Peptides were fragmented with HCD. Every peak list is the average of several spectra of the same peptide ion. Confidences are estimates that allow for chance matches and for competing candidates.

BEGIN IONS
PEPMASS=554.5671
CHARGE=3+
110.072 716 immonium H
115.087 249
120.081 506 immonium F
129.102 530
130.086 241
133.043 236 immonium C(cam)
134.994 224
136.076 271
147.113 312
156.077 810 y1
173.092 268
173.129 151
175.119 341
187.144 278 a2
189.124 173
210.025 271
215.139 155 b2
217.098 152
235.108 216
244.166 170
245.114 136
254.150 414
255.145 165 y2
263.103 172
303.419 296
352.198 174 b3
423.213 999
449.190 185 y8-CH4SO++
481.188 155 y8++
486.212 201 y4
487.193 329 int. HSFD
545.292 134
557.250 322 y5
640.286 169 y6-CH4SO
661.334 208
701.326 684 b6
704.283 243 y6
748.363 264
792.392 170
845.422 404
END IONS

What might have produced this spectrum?
  TIHSFDPC[+57.0215]M[+15.9949]AC[+57.0215]AVH - firm

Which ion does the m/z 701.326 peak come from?
Identity of m/z 701.326: b6 - the first 6 residues (TIHSFD), charge 1+.